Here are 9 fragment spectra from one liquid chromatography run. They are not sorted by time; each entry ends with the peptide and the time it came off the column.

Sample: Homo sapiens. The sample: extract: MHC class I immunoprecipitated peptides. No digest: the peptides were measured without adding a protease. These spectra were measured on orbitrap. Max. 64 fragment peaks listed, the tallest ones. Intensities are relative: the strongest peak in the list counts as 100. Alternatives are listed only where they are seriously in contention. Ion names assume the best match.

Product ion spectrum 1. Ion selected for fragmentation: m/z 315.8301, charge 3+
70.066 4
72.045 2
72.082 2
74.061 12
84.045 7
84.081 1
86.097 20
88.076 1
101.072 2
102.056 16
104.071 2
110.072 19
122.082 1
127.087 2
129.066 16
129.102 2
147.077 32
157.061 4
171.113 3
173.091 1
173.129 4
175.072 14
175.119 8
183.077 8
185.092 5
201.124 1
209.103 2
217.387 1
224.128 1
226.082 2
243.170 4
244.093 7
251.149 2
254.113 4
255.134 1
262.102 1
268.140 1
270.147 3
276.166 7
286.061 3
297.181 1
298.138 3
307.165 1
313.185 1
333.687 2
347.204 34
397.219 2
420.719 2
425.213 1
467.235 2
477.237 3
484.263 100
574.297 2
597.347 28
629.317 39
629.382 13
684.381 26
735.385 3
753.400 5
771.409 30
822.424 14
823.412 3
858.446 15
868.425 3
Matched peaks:
m/z 74.061: imm. T
m/z 86.097: imm. L/I
m/z 110.072: imm. H
m/z 147.077: a2
m/z 157.061: b2-H2O
m/z 173.091: internal-AT
m/z 173.129: internal-SL-CO
m/z 175.072: b2
m/z 175.119: y1
m/z 201.124: internal-SL
m/z 209.103: internal-HA
m/z 244.093: b3-H2O
m/z 251.149: internal-LH
m/z 262.102: b3
m/z 276.166: y2
m/z 333.687: y6-H2O 2+
m/z 347.204: y3
m/z 420.719: y8-H2O 2+
m/z 425.213: internal-SSLH
m/z 467.235: y4-NH3
m/z 484.263: y4
m/z 597.347: y5
m/z 684.381: y6
m/z 753.400: y7-H2O
m/z 771.409: y7
m/z 858.446: y8
Best candidate: SSSSLHATR (confident)
Elution time: 13.3 minutes

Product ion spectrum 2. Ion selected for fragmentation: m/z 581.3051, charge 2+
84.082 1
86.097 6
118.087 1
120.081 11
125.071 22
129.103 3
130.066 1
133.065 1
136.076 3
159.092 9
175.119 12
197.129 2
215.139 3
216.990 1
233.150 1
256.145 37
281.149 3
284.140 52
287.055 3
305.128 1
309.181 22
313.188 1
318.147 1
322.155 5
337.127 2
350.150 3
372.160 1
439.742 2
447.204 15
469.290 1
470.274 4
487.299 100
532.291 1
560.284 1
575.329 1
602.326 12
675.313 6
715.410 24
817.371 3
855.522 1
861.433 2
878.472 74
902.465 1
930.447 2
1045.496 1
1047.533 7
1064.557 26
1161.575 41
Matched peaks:
m/z 84.082: imm. K-NH3
m/z 86.097: imm. L/I
m/z 136.076: imm. Y
m/z 159.092: imm. W
m/z 175.119: y1
m/z 256.145: a2
m/z 284.140: b2
m/z 313.188: internal-PSK
m/z 322.155: internal-WY-CO
m/z 350.150: internal-WY
m/z 439.742: y7 2+
m/z 447.204: b3
m/z 469.290: y4-H2O
m/z 470.274: y4-NH3
m/z 487.299: y4
m/z 532.291: a4
m/z 560.284: b4
m/z 602.326: y5
m/z 675.313: b5
m/z 715.410: y6
m/z 878.472: y7
m/z 1047.533: y8-NH3
m/z 1064.557: y8
Best candidate: PWYIDPSKR (confident)
Elution time: 63.9 minutes

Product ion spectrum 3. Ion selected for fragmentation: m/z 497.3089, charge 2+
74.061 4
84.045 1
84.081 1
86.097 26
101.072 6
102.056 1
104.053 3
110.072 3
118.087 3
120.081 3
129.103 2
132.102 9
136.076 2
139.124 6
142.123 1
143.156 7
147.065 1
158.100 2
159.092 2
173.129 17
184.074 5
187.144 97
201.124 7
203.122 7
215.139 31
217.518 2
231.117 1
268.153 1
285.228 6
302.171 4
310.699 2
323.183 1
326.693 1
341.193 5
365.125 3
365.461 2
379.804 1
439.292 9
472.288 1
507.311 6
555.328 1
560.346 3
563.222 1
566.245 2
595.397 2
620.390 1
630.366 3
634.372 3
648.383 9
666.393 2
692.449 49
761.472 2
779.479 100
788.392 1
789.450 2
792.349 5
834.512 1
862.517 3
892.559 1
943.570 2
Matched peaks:
m/z 74.061: a1
m/z 86.097: imm. L/I
m/z 132.102: y1
m/z 173.129: internal-LS-CO
m/z 187.144: a2
m/z 201.124: internal-LS
m/z 215.139: b2
m/z 302.171: b3
m/z 323.183: internal-SPR-H2O
m/z 326.693: b6 2+
m/z 341.193: internal-SPR
m/z 439.292: y4
m/z 555.328: b5
m/z 595.397: y5
m/z 634.372: b6-H2O
m/z 692.449: y6
m/z 761.472: y7-H2O
m/z 779.479: y7
m/z 862.517: b8
m/z 892.559: y8
Best candidate: TLSPRPPLI (confident)
Elution time: 69.1 minutes

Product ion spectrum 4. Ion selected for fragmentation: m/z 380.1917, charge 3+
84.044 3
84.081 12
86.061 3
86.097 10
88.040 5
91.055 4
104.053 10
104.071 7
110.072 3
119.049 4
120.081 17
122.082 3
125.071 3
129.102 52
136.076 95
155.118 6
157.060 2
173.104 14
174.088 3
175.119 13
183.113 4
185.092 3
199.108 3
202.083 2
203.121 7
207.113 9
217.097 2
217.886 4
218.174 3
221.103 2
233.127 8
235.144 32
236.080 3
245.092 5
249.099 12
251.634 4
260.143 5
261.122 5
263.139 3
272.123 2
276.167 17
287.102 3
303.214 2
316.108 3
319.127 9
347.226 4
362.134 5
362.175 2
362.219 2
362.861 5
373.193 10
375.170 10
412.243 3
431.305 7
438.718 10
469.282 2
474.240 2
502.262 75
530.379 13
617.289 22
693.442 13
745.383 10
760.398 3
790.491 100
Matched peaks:
m/z 84.044: imm. E-H2O
m/z 84.081: imm. K-NH3
m/z 88.040: imm. D
m/z 104.053: imm. M
m/z 136.076: imm. Y
m/z 175.119: y1
m/z 235.144: a2
m/z 251.634: y4 2+
m/z 260.143: internal-MK
m/z 263.139: b2
m/z 276.167: y2
m/z 373.193: y6 2+
m/z 375.170: internal-MKD
m/z 438.718: y7 2+
m/z 474.240: internal-VMKD
m/z 502.262: y4
m/z 617.289: y5
m/z 745.383: y6
Best candidate: YVMKDPETR (confident)
Elution time: 30.5 minutes

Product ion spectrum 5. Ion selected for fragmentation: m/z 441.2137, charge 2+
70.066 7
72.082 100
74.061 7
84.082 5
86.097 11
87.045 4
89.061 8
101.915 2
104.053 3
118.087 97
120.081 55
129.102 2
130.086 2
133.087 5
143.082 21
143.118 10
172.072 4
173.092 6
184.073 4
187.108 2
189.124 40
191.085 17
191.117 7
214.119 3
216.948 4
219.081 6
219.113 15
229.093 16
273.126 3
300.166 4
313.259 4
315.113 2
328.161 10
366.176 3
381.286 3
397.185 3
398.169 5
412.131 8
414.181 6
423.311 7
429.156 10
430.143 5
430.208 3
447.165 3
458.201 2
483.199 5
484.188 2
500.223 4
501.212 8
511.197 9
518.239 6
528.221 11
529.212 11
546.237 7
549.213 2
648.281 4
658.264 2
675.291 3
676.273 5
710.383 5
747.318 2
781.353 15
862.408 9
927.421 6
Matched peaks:
m/z 72.082: imm. V
m/z 104.053: imm. M
m/z 118.087: y1
m/z 120.081: imm. F
m/z 172.072: internal-NG
m/z 189.124: y2
m/z 191.085: a2
m/z 191.117: internal-FA-CO
m/z 214.119: internal-GGV
m/z 219.081: b2
m/z 219.113: internal-FA
m/z 229.093: internal-NGG
m/z 315.113: b3-H2O
m/z 328.161: internal-NGGV
m/z 429.156: b5-H2O
m/z 430.143: b5-NH3
m/z 447.165: b5
m/z 518.239: a6
m/z 528.221: b6-H2O
m/z 529.212: b6-NH3
m/z 546.237: b6
m/z 675.291: b7-H2O
m/z 676.273: b7-NH3
m/z 747.318: b8-NH3
Best candidate: SMNGGVFAV (confident)
Elution time: 75.4 minutes

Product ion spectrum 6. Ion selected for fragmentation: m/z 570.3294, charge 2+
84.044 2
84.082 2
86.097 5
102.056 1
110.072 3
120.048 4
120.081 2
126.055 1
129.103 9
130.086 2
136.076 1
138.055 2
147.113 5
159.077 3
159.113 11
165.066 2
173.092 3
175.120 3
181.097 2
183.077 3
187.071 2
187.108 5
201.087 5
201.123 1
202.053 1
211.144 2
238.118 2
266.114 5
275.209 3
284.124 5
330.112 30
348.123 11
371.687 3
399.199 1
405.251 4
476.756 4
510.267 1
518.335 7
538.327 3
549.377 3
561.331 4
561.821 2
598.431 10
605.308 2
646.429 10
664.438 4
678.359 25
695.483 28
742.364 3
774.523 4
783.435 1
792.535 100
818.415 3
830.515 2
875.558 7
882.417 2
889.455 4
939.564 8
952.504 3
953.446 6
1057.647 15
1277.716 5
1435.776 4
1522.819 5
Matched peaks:
m/z 84.044: imm. E-H2O
m/z 84.082: imm. K-NH3
m/z 86.097: imm. L/I
m/z 102.056: a1
m/z 129.103: y1-H2O
m/z 130.086: y1-NH3
m/z 147.113: y1
m/z 173.092: a2
m/z 183.077: b2-H2O
m/z 201.087: b2
m/z 211.144: internal-PL
m/z 275.209: y2
m/z 284.124: b3-CH4SO
m/z 330.112: b3-H2O
m/z 348.123: b3
m/z 405.251: internal-PPPL
m/z 518.335: internal-PPPLL
m/z 538.327: parent-CH4SO 2+
m/z 549.377: internal-PPLLK
m/z 561.821: parent-NH3 2+
m/z 598.431: y5
m/z 646.429: internal-PPPLLK
m/z 695.483: y6
m/z 792.535: y7
m/z 939.564: y8
Best candidate: EAM(+15.99)PPPLLKK (confident)
Elution time: 41.9 minutes

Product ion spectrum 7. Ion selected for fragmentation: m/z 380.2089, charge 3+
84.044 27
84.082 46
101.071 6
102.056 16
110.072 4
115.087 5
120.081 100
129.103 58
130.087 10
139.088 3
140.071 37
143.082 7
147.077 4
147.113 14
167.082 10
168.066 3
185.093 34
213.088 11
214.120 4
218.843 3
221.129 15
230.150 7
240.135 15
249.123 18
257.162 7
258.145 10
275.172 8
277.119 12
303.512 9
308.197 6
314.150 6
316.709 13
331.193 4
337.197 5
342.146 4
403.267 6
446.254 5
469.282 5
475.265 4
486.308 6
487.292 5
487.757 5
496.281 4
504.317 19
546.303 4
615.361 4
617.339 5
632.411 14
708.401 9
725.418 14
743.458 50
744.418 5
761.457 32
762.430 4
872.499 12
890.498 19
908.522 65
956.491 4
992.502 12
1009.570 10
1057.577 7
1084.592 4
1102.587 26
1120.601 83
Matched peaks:
m/z 84.044: imm. E-H2O
m/z 84.082: imm. K-NH3
m/z 101.071: imm. Q
m/z 102.056: a1
m/z 120.081: imm. F
m/z 129.103: y1-H2O
m/z 130.087: y1-NH3
m/z 147.113: y1
m/z 213.088: b2-H2O
m/z 221.129: internal-TF-CO
m/z 230.150: internal-KT
m/z 249.123: internal-TF
m/z 257.162: y2-H2O
m/z 258.145: y2-NH3
m/z 275.172: y2
m/z 277.119: internal-FE
m/z 303.512: y7 3+
m/z 308.197: y5-NH3 2+
m/z 316.709: y5 2+
m/z 337.197: y8 3+
m/z 403.267: y3
m/z 446.254: y7-NH3 2+
m/z 486.308: y4-H2O
m/z 487.292: y4-NH3
m/z 487.757: b8-H2O 2+
m/z 496.281: y8-H2O 2+
m/z 504.317: y4
m/z 632.411: y5
m/z 761.457: y6
m/z 908.522: y7
m/z 992.502: b8
m/z 1009.570: y8
Best candidate: ETFEKTKQK (confident)
Elution time: 12.0 minutes

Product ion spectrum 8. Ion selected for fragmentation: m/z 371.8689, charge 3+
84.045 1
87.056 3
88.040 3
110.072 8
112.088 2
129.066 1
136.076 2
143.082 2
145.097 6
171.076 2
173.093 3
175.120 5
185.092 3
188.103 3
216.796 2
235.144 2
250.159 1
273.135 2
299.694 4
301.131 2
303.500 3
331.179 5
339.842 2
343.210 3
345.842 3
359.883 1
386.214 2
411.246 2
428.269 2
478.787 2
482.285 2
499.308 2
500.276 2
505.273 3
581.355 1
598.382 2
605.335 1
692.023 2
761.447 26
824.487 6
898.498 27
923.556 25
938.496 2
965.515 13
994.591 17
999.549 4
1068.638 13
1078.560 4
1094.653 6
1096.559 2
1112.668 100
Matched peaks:
m/z 87.056: a1
m/z 110.072: imm. H
m/z 112.088: imm. R-NH3
m/z 136.076: imm. Y
m/z 175.120: y1
m/z 188.103: a2
m/z 250.159: y4 2+
m/z 299.694: y5 2+
m/z 411.246: y3-NH3
m/z 428.269: y3
m/z 482.285: y4-NH3
m/z 499.308: y4
m/z 500.276: y8 2+
m/z 581.355: y5-NH3
m/z 598.382: y5
m/z 761.447: y6
m/z 898.498: y7
m/z 999.549: y8
Best candidate: NTHYVAPRR (confident)
Elution time: 16.2 minutes

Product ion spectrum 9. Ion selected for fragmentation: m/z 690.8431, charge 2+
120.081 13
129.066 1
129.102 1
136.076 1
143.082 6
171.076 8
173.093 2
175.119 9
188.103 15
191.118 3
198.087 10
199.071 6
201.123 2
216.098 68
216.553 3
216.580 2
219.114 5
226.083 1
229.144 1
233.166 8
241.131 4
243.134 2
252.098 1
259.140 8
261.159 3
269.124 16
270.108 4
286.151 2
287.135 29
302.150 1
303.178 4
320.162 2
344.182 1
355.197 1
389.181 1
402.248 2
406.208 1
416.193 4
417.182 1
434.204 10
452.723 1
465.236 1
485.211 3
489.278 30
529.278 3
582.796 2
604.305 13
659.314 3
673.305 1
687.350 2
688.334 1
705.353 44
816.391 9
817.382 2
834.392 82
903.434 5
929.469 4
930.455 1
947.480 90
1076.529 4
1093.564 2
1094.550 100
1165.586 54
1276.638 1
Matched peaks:
m/z 120.081: imm. F
m/z 173.093: internal-TA
m/z 175.119: y1
m/z 188.103: a2
m/z 191.118: internal-AF-CO
m/z 198.087: b2-H2O
m/z 199.071: b2-NH3
m/z 216.098: b2
m/z 219.114: internal-AF
m/z 233.166: internal-FL-CO
m/z 243.134: internal-LE
m/z 259.140: a3
m/z 261.159: internal-FL
m/z 269.124: b3-H2O
m/z 270.108: b3-NH3
m/z 286.151: y2-NH3
m/z 287.135: b3
m/z 302.150: internal-TAF-H2O
m/z 303.178: y2
m/z 320.162: internal-TAF
m/z 344.182: internal-LET
m/z 402.248: y3
m/z 406.208: a4
m/z 416.193: b4-H2O
m/z 417.182: b4-NH3
m/z 434.204: b4
m/z 465.236: y8-H2O 2+
m/z 489.278: y4
m/z 529.278: b5-H2O
m/z 604.305: y5
m/z 705.353: y6
m/z 816.391: y7-H2O
m/z 834.392: y7
m/z 929.469: y8-H2O
m/z 930.455: y8-NH3
m/z 947.480: y8
m/z 1076.529: y9-H2O
m/z 1094.550: y9
m/z 1165.586: y10
Best candidate: NTAFLETDSVQR (confident)
Elution time: 53.6 minutes